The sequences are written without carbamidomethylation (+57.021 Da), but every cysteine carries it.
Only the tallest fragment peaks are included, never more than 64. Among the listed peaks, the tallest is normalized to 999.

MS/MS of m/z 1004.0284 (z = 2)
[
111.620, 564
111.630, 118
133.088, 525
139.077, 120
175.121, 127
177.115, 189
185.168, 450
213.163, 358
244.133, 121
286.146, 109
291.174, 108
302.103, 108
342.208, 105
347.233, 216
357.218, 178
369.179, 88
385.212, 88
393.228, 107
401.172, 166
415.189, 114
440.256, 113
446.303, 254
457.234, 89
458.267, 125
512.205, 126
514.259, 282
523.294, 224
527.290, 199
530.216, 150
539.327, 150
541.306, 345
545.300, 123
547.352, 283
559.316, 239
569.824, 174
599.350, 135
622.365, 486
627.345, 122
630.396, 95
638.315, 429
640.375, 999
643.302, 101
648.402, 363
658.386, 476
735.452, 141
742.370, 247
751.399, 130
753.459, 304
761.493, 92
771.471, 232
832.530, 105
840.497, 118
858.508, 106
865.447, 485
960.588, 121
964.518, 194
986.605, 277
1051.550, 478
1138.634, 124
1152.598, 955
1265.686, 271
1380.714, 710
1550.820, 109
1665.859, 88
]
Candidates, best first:
1. VIEDGIDITSVNIGGMAFR, probability 99%
Modifications: none; Chemical formula: C87H143N23O29S; Calculated monoisotopic mass: 2006.0143 Da; Intensity explained: 42%; Cleavages seen: 14 of 18; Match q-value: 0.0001; Protein: Fructose-specific PTS enzymes: IIB component (levE, A0A2X0QLZ7); Organism: Brochothrix thermosphacta; Observed mass: 2006.042 Da; Residues whose order the peaks leave open: V1-I2, G14-M16, A17-F18
Assigned peaks: y1 +R 175.12; y3 +AF 393.23; y6 +GGM 638.32; y7 +I 751.40; y8 +N 865.45; y9 +V 964.52; y10 +S 1051.55; y11 +T 1152.60; y12 +I 1265.69; y13 +D 1380.71; y15 +GI 1550.82; y16 +D 1665.86; b2 +VI 213.16; b3 +E 342.21; b4 +D 457.23; b5 +G 514.26; b6 +I 627.35; b7 +D 742.37; a2 185.17; a6 599.35; int DGI 286.15; int EDG 302.10; int DGID 401.17; int IEDG 415.19

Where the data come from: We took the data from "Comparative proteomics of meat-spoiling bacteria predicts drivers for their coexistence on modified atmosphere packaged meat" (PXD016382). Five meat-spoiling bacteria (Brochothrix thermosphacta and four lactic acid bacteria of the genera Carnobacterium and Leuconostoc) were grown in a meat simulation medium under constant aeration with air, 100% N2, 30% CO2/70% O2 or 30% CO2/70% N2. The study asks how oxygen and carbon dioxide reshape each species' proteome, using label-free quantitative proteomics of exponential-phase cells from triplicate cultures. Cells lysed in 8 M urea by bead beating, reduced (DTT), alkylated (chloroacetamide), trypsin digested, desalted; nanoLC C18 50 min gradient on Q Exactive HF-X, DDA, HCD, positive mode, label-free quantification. Conditions of this sample: material: bacterial cells; medium: meat simulation medium; time: exponential growth phase. The digest was prepared with trypsin. Fragmentation was carried out by HCD, with Q Exactive HF-X as the instrument.